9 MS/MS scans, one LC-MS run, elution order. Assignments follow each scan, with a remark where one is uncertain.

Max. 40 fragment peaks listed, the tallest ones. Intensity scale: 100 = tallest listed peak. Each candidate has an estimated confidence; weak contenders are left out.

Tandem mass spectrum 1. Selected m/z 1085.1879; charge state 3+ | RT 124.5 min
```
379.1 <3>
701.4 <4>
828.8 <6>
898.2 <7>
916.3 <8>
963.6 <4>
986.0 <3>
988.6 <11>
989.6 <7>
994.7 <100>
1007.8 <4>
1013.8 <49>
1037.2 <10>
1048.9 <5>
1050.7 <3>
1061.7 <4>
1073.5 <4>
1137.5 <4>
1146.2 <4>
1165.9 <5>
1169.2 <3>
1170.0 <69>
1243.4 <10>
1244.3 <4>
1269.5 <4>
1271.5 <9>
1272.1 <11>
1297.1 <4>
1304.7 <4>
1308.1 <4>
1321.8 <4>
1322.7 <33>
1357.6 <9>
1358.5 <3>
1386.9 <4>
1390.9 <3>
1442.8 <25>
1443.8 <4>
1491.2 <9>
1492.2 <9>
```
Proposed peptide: GSAGPP[+15.9949]GATGFP[+15.9949]GAAGRVGPP[+15.9949]GPSGNAGPP[+15.9949]GPP[+15.9949]GPAGK, 0.35; alternatively other, 0.65
Observed mass: 3252.542 Da
Peak annotations:
- y19++, 828.8
- b11, 916.3
- y11, 963.6
- y34-H2O+++, 988.6
- y34+++, 994.7
- y23++ or y35+++, 1013.8
- y36+++, 1037.2
- b27++, 1146.2
- y27++, 1170.0
- y28++, 1243.4
- y29++, 1272.1
- b31++, 1308.1
- y31++, 1357.6
- y33++, 1442.8
- y34++, 1491.2

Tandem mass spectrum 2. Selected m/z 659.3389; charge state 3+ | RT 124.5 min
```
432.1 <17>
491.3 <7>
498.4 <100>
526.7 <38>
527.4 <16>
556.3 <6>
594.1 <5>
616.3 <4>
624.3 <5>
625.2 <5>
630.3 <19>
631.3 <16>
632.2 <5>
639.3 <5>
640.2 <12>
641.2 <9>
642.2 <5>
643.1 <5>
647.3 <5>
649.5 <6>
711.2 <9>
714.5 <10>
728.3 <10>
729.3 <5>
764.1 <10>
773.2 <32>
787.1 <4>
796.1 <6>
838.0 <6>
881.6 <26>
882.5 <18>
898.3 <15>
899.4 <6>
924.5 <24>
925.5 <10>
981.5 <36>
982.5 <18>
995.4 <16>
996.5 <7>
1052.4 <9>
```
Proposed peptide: DGGRGLTGPIGPPGPAGAN[+0.9840]GEK, 0.55; alternatively other, 0.45
Observed mass: 1974.995 Da
Peak annotations:
- b11++, 491.3
- y11++, 498.4
- y12++, 526.7
- b6, 556.3
- y7-NH3, 630.3
- b7-H2O, 639.3
- b7-NH3, 640.2
- y7, 647.3
- y16++, 711.2
- b8, 714.5
- y18++, 796.1
- y10, 898.3
- y10 isotope, 899.4
- b10, 924.5
- b10 isotope, 925.5
- b11, 981.5
- b11 isotope, 982.5
- y11, 995.4
- y11 isotope, 996.5
- y12, 1052.4

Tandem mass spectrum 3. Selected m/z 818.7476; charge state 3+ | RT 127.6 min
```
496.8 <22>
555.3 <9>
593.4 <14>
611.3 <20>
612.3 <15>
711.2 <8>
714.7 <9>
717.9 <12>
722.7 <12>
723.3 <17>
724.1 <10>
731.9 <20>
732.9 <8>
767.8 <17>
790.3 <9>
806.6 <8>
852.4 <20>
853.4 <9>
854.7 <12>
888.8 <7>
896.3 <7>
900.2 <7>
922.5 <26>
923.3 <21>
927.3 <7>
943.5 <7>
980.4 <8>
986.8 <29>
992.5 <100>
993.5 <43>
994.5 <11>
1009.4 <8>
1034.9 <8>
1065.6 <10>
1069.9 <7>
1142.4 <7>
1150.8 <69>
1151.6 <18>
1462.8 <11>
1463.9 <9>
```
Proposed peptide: GPP[+15.9949]GSAGAPGKDGLNGLP[+15.9949]GPIGPP[+15.9949]GP[+15.9949]R, 0.15; alternatively GPP[+15.9949]GSAGAPGKDGLNGLP[+15.9949]GPIGP[+15.9949]P[+15.9949]GPR, 0.15; alternatively other, 0.70
Observed mass: 2453.221 Da
Peak annotations (best match):
- y10++, 496.8
- y5, 555.3
- b8, 611.3
- b17++, 731.9
- y25+++, 767.8
- y21++, 986.8
- y10, 992.5
- y10 isotope, 993.5
- b13 or y23++, 1065.6
- y25++, 1150.8
- b17, 1462.8
- b17 isotope, 1463.9

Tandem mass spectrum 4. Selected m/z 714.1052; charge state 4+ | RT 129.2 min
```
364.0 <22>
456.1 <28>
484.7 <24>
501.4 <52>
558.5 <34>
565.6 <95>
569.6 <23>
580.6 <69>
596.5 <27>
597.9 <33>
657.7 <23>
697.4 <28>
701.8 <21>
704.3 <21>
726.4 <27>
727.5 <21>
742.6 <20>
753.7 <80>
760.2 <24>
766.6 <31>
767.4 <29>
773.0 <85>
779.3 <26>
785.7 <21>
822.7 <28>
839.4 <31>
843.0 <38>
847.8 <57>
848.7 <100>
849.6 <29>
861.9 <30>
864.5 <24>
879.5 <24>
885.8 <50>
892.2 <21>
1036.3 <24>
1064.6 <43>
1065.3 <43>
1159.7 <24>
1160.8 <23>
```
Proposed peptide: GLTGPIGPP[+15.9949]GPAGAPGDKGESGPSGPAGPTGAR, 0.35; alternatively other, 0.65
Observed mass: 2852.392 Da
Peak annotations:
- y8++, 364.0
- y11++, 484.7
- y5, 501.4
- y6, 558.5
- b7, 596.5
- b16++, 657.7
- y8, 726.4
- y26+++, 753.7
- b18++, 779.3
- y19++, 847.8
- y30+++, 861.9
- b24++, 1036.3
- b25++, 1064.6
- b14, 1159.7

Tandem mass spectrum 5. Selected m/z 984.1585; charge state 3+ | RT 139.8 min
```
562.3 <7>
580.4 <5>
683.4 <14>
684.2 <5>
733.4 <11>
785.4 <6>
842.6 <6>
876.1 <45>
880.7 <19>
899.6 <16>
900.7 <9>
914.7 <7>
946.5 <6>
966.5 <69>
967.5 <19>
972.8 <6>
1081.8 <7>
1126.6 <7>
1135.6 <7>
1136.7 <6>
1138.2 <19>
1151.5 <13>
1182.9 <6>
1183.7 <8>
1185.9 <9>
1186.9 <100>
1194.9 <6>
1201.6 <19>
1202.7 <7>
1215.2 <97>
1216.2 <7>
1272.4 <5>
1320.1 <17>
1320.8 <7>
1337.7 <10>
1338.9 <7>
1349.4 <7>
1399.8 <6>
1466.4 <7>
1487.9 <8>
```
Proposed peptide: GPTGPIGPP[+15.9949]GPAGQP[+15.9949]GDKGEGGAP[+15.9949]GLP[+15.9949]GIAGPR, 0.35; alternatively other, 0.65
Observed mass: 2949.454 Da
Peak annotations:
- b7-H2O, 562.3
- b7, 580.4
- y7, 683.4
- y7 isotope, 684.2
- y16++, 733.4
- y19++, 876.1
- y10, 966.5
- y10 isotope, 967.5
- y13, 1151.5
- y26++, 1185.9
- y29++, 1320.1
- y15, 1337.7

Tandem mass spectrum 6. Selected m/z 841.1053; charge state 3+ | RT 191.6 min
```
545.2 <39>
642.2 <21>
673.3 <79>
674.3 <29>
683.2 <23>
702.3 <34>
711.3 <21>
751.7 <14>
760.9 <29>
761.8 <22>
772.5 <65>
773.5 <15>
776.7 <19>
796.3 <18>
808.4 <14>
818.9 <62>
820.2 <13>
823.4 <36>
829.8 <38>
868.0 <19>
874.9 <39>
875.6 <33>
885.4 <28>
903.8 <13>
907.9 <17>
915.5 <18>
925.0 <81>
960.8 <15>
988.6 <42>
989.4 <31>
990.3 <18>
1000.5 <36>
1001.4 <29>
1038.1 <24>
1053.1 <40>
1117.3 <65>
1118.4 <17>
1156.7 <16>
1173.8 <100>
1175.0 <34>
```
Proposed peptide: VQVEHPVTEMITGVDIVQEQIR selected as M+1, 0.90
Bonds covered: 9 of 21
Observed mass: 2520.294 Da (M+1 peak)
Peak annotations:
- y4, 545.2
- y5, 673.3
- y5 isotope, 674.3
- b12++ or y18-H2O+++, 683.2
- b13++, 711.3
- y13++ or b14-H2O++, 751.7
- b14++, 760.9
- y6, 772.5
- y6 isotope, 773.5
- b15++, 818.9
- b16++, 874.9
- y7, 885.4
- b17-H2O++, 915.5
- b18++, 988.6
- y8, 1000.5
- y8 isotope, 1001.4
- b19++, 1053.1
- b20++, 1117.3
- b21++, 1173.8

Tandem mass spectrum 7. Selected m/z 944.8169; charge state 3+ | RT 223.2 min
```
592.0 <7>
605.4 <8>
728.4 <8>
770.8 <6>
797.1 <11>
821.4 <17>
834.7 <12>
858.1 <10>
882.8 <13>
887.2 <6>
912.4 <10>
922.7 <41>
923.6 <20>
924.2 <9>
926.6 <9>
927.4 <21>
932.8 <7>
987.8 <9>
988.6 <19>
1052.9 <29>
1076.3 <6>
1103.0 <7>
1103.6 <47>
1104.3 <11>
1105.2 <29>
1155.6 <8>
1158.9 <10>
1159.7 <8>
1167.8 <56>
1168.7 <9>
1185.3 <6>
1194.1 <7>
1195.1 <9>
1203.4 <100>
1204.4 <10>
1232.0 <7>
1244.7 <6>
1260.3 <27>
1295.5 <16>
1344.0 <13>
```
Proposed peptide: EIAIAETEMPGLMAIRDEFAASQPLK selected as M+1, 0.85; alternatively other, 0.15
Bonds covered: 7 of 25
Observed mass: 2831.429 Da (M+1 peak)
Peak annotations:
- b7, 728.4
- y17++, 922.7
- y18++, 987.8
- y19++, 1052.9
- y20++, 1103.0
- y21++, 1167.8
- y22-H2O++, 1194.1
- y22++, 1203.4
- y11-NH3, 1244.7
- y24++, 1295.5

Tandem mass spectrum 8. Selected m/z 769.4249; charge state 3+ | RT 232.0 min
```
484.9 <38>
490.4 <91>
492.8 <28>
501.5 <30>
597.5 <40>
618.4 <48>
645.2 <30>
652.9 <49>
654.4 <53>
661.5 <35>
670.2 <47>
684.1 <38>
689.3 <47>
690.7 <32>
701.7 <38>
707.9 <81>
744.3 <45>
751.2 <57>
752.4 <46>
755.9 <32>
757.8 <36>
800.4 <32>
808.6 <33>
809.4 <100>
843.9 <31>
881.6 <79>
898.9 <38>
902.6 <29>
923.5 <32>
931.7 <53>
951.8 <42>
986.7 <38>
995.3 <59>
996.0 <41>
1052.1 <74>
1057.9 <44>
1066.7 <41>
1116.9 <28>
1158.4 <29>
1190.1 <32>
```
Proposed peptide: AIIQVANYLEATSQLAQTTLR selected as M+2, 0.75; alternatively other, 0.25
Observed mass: 2305.253 Da (M+2 peak)
Peak annotations:
- y4, 490.4
- y5, 618.4
- y6, 689.3
- b15++, 808.6
- b16++, 843.9
- b9, 986.7
- y20++, 1116.9

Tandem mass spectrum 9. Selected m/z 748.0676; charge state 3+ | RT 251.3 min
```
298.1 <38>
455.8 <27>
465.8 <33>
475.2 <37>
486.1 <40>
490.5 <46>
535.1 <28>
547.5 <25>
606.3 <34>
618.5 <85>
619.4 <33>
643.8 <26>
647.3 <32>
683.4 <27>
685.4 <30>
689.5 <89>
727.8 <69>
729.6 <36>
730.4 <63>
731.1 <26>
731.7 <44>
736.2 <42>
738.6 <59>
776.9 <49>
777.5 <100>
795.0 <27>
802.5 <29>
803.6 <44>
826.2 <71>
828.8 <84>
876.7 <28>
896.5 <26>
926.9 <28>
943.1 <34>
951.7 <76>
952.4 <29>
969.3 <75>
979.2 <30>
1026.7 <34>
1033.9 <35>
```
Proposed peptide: ASYGSSNFVIAITQLAQTTLR selected as M+1, 0.90
Bonds covered: 7 of 20
Observed mass: 2241.181 Da (M+1 peak)
Peak annotations:
- y4, 490.5
- b12++, 606.3
- y5, 618.5
- y5 isotope, 619.4
- y6, 689.5
- b15++, 776.9
- y7, 802.5
- b16-H2O++, 803.6
- b17++, 876.7
- b9-NH3, 896.5
- b18++, 926.9
- b10, 1026.7

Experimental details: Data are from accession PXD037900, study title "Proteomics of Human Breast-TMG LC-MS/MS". The study characterises the proteome of decellularized normal human breast tissue extracellular matrix and the tissue matrix gel hydrogel derived from it, to check that the hydrogel preserves native matrix proteins, especially collagens. Breast tissue from two mastectomy patients was decellularized, freeze-dried and analysed by LC-MS/MS. These runs cover the decellularized matrix samples. Recorded for this sample: organism: Homo sapiens; material: decellularized breast tissue extracellular matrix; method: nanoLC-MS/MS, LTQ-Orbitrap Elite. Proteolysis: trypsin. The spectra were recorded with CID fragmentation. Fragments were measured at unit resolution, so match them within 0.5 m/z.